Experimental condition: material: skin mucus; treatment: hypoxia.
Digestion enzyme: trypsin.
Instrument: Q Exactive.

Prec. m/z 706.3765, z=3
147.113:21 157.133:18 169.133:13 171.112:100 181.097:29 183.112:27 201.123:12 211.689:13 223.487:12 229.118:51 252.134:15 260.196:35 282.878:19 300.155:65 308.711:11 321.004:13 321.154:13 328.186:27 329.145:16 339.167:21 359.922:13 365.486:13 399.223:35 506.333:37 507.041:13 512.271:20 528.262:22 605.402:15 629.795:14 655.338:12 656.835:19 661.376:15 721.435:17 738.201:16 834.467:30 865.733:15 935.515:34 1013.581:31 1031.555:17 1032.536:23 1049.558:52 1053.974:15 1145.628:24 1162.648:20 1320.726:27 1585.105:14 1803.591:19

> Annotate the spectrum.
y1+ = 147.11, y2+ = 260.20, y4+ = 506.33, y5+ = 605.40, y7+ = 834.47, y8+ = 935.52, y9+ = 1049.56, y10+ = 1162.65, y12+ = 1320.73, b2+ = 171.11, b3+ = 300.16, b4+ = 399.22, b5+ = 528.26, y9-H2O+ = 1031.56, y9-NH3+ = 1032.54, y10-NH3+ = 1145.63, int VE-CO = 201.12, int VE = 229.12, int VEV = 328.19, int NDV = 329.15

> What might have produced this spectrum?
AVEVEPTASALNTNDVFVLK
Match probability: 99%
Not ruled out: n/a

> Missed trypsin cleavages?
The peptide contains none.

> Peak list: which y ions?
y1, y2, y4, y5, y7, y8, y9, y10 and y12.

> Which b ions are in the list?
b2, b3, b4 and b5.